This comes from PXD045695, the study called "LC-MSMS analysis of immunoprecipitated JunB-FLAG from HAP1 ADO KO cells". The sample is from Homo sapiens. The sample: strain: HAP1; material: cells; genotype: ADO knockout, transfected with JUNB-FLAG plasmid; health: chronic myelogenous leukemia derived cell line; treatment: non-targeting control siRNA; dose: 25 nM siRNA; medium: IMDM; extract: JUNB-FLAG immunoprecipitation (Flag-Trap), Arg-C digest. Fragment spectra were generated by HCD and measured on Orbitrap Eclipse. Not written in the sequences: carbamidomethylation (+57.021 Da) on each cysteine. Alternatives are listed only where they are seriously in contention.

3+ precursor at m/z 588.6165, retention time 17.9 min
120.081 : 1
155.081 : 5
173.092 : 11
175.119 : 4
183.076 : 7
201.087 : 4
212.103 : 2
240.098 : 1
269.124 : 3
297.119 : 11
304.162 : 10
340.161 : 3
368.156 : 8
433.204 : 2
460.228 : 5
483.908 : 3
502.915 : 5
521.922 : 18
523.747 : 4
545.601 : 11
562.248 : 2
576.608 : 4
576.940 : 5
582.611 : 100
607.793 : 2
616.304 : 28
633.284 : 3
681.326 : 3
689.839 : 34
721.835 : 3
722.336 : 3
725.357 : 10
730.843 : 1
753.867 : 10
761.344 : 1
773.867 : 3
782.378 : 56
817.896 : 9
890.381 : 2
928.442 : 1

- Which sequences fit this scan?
  - EAGGAFGKREQAEEER (confident)

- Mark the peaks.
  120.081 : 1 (immonium F)
155.081 : 5 (?)
173.092 : 11 (a2)
175.119 : 4 (y1)
183.076 : 7 (b2-H2O)
201.087 : 4 (b2)
212.103 : 2 (?)
240.098 : 1 (b3-H2O)
269.124 : 3 (?)
297.119 : 11 (b4-H2O)
304.162 : 10 (y2)
340.161 : 3 (?)
368.156 : 8 (b5-H2O)
433.204 : 2 (y3)
460.228 : 5 (?)
483.908 : 3 (?)
502.915 : 5 (y13+++)
521.922 : 18 (y14+++)
523.747 : 4 (y8++)
545.601 : 11 (y15+++)
562.248 : 2 (y4)
576.608 : 4 (?)
576.940 : 5 (?)
582.611 : 100 (precursor-H2O+++)
607.793 : 2 (y10-NH3++)
616.304 : 28 (y10++)
633.284 : 3 (y5)
681.326 : 3 (y11-NH3++)
689.839 : 34 (y11++)
721.835 : 3 (b14-H2O++)
722.336 : 3 (b14-H2O++ 13C)
725.357 : 10 (y12++)
730.843 : 1 (b14++)
753.867 : 10 (y13++)
761.344 : 1 (y6)
773.867 : 3 (y14-NH3++)
782.378 : 56 (y14++)
817.896 : 9 (y15++)
890.381 : 2 (y7)
928.442 : 1 (?)